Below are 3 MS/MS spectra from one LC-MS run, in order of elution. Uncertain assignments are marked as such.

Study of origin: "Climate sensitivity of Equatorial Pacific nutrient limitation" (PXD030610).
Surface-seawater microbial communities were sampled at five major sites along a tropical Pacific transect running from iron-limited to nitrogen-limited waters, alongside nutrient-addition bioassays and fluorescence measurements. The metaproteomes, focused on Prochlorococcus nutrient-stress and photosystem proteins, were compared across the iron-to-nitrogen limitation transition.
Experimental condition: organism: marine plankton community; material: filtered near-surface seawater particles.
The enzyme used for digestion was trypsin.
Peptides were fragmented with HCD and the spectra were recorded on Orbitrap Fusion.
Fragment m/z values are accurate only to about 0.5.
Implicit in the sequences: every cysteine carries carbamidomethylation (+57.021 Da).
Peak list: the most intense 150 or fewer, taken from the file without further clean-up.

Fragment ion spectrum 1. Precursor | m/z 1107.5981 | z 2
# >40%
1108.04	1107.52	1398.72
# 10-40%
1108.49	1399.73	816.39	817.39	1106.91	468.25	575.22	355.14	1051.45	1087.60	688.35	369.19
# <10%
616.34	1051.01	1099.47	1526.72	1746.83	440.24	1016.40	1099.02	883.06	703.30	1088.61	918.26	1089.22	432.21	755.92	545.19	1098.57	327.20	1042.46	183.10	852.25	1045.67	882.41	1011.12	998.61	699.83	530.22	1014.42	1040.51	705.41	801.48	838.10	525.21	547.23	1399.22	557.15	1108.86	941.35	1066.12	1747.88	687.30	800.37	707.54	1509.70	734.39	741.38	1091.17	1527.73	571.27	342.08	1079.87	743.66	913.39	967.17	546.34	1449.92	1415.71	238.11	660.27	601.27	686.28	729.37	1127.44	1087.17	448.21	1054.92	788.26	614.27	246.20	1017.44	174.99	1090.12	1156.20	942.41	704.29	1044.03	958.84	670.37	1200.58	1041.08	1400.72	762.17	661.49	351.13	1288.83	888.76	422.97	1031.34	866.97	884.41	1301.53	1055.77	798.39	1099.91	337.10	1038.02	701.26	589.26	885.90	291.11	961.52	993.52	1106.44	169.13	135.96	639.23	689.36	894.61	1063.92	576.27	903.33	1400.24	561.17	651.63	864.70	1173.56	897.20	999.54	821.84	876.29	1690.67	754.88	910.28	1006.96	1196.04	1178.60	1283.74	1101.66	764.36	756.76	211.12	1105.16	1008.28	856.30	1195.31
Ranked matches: not identified
Observed mass: 2213.182 Da

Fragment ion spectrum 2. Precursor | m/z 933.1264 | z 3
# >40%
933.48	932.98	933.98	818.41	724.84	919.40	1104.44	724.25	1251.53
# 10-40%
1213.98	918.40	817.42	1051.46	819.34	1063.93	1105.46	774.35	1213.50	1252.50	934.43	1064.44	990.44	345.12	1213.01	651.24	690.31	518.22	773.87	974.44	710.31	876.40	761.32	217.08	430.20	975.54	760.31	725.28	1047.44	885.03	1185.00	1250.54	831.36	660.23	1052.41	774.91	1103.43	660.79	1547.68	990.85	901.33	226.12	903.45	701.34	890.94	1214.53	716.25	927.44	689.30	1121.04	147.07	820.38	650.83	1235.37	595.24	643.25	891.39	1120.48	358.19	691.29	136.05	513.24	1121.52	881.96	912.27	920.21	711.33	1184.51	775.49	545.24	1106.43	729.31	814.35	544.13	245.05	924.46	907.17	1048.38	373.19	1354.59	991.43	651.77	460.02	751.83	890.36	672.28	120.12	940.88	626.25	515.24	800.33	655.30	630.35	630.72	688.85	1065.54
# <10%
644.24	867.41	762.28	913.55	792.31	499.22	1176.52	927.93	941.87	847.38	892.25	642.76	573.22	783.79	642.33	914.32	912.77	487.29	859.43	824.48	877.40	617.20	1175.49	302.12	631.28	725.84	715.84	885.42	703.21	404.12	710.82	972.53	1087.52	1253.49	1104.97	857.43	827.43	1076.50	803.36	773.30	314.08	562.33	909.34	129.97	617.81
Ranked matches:
1) AGPFGQLFRPDNFVFGQTGAGN[+0.9840]NWAK - 70%
2) AGPFGQLFRPDNFVFGQ[+0.9840]TGAGNNWAK - 20%
The fragments leave the site open.
Observed mass: 2796.357 Da
Ions assigned for the first candidate: 120.12 imm(F) | 147.07 y(1) | 226.12 b(3) | 373.19 b(4) | 404.12 y(3) | 430.20 b(5) | 518.22 y(4) | 650.83 b(12)++ | 672.28 y(6)-H2O | 690.31 y(6) | 691.29 y(6) isotope | 724.84 b(13)++ | 761.32 y(7) | 762.28 y(7) isotope | 774.35 b(14)++ | 800.33 y(8)-H2O or b(8)-H2O | 818.41 b(8) or y(8) | 847.38 b(15)++ | 876.40 b(16)++ | 919.40 y(9) | 920.21 y(9) isotope | 927.44 prec-H2O+++ | 974.44 b(9) | 990.44 y(18)++ or b(18)++ | 1047.44 y(10) | 1048.38 y(10) isotope | 1063.93 y(19)++ | 1104.44 y(11) | 1120.48 y(20)++ | 1184.51 y(21)++ | 1213.50 y(22)++ | 1251.53 y(12) | 1252.50 y(12) isotope

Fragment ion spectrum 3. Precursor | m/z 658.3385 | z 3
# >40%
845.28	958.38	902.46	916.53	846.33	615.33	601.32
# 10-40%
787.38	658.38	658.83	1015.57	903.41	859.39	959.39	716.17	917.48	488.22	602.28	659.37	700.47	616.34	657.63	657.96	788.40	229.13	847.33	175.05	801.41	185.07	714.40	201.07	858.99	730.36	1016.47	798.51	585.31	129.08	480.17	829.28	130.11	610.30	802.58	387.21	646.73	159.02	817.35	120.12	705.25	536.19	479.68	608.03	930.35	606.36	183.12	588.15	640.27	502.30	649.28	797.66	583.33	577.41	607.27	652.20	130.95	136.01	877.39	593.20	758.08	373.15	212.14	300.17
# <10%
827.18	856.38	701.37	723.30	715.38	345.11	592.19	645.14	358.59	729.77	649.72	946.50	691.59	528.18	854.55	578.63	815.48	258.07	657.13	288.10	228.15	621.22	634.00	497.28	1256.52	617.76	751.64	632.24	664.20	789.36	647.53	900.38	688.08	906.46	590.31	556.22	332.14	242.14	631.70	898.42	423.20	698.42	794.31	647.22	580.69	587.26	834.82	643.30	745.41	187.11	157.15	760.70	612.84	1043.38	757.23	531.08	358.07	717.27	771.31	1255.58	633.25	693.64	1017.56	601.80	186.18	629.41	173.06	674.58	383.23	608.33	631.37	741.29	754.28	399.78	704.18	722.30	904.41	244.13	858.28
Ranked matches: unknown
Observed mass: 1971.994 Da